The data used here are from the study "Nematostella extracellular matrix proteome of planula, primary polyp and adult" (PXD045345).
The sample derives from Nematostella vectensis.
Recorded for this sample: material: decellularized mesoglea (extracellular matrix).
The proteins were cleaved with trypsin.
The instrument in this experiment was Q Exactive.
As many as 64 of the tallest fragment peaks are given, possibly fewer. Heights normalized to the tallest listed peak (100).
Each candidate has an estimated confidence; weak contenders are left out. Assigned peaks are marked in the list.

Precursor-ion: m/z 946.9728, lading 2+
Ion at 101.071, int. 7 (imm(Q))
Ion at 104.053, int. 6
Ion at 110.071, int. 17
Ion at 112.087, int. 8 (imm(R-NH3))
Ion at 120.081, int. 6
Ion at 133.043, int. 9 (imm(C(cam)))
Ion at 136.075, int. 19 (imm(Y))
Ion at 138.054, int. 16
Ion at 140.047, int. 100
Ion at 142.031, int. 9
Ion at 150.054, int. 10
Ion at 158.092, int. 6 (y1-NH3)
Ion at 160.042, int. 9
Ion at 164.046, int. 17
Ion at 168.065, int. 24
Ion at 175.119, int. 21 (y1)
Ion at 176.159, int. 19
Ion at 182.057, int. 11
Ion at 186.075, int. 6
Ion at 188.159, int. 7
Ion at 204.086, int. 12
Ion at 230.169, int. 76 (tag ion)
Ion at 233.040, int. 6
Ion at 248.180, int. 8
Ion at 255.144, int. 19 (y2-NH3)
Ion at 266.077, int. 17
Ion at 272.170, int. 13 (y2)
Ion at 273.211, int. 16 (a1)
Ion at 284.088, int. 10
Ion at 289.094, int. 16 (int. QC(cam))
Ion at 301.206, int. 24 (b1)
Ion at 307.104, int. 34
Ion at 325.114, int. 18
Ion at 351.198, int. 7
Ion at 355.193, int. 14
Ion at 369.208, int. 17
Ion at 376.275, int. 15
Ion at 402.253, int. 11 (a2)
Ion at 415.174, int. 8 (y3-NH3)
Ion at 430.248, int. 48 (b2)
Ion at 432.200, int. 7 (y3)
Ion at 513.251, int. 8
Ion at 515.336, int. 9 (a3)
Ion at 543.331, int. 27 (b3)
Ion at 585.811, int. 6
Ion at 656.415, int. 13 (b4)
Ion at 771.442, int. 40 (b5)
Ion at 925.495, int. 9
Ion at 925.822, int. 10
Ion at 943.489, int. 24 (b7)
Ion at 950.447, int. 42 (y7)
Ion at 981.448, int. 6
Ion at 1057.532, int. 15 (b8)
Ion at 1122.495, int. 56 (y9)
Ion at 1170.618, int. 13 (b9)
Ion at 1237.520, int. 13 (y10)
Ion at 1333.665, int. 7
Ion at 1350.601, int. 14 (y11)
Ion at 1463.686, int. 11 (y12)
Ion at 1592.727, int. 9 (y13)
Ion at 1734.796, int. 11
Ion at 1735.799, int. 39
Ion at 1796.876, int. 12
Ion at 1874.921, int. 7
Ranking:
1. (tmt)-AELLDGDNLYQC(cam)PR (99%)
PTMs: a TMT 6/10/11-plex tag on the N-terminus and carbamidomethylation on C12
Calculated monoisotopic mass: 1891.9301 Da
Explained intensity: 53%
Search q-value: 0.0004
Organism: Nematostella vectensis
Observed mass: 1891.931 Da